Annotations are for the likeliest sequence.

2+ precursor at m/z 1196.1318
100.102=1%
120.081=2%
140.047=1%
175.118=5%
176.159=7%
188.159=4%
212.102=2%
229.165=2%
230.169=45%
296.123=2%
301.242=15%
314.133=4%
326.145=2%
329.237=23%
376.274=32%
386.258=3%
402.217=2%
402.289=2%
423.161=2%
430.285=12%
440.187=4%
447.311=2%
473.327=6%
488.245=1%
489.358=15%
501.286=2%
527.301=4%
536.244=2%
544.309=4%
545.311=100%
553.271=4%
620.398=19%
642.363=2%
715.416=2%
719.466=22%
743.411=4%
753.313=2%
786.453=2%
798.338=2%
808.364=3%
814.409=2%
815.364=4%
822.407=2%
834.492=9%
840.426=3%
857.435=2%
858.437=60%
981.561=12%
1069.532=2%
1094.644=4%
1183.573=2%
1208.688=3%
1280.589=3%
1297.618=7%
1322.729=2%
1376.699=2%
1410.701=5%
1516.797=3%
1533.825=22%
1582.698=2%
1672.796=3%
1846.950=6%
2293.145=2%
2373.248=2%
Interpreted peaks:
y1	376.274
y2	489.358
y3	620.398
y4	719.466
y5	834.492
y6	981.561
y7	1094.644
y8	1208.688
y9	1322.729
y11	1533.825
y14	1846.950
b1	329.237
b2	430.285
b3	545.311
b4	642.363
b5	743.411
b6	858.437
b8	1069.532
b9	1183.573
b10	1297.618
b11	1410.701
b13	1672.796
y11-NH3	1516.797
b3-H2O	527.301
b6-H2O	840.426
b10-NH3	1280.589
a1	301.242
a2	402.289
a5	715.416
internal-PN	212.102
internal-TDP-H2O	296.123
internal-TDP	314.133
internal-PNN	326.145
internal-PNNN	440.187
internal-PNNNI	553.271
F immonium	120.081
tag ion	230.169
Proposed sequence: [TMT6plex]-VTDPTDPNNNIFDVMIK[TMT6plex] (0.99)
Molecular formula: C100[13C]8H173N23[15N]2O33S
Precursor mass error: -2.8 ppm
Intensity explained: 87%
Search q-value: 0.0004
Organism: Nematostella vectensis
Precursor neutral mass: 2390.249 Da
Order not shown by the fragments: P7-N8

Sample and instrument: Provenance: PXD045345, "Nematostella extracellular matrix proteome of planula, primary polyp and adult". The sample derives from Nematostella vectensis. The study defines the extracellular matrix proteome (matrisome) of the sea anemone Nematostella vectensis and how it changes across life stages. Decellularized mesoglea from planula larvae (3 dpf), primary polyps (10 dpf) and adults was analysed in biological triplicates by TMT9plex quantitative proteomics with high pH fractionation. The sample: material: decellularized mesoglea (extracellular matrix). The digestion used trypsin. Instrument | Q Exactive.